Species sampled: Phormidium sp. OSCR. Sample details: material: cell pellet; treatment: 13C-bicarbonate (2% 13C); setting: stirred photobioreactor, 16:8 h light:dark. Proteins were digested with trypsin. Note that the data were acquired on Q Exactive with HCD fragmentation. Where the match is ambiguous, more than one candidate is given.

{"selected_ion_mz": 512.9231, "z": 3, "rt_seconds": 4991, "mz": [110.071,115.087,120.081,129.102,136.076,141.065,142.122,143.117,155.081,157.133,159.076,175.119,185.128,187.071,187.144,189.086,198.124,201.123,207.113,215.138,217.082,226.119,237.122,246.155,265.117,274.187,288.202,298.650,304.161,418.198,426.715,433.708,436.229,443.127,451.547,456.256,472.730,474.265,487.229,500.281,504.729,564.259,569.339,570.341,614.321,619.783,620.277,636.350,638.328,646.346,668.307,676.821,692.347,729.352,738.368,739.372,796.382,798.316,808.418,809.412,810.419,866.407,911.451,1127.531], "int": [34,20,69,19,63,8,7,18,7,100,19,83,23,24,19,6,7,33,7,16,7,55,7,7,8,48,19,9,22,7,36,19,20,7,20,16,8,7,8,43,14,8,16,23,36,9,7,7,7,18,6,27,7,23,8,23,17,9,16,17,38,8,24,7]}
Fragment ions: y1+ (175.12), y2+ (274.19), y4+ (500.28), y5+ (614.32), y6+ (729.35), y7+ (866.41), y7++ (433.71), y9+ (1127.53), y9++ (564.26), y11++ (676.82), y11+++ (451.55), b2+ (185.13), b7+ (808.42), y10-NH3++ (619.78), y11-NH3++ (668.31), a2+ (157.13), PQ-CO internal (198.12), PQ internal (226.12), PQFN internal (487.23), immonium H (110.07), immonium F (120.08)
Likeliest peptide: ALPQFNHDNPEVR (firm, 99%)
Chemical formula: C67H101N21O21; Theoretical neutral mass: 1535.7481 Da; Precursor mass error: -0.4 ppm; Share of listed intensity explained: 49%; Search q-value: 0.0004; Precursor neutral mass: 1535.747 Da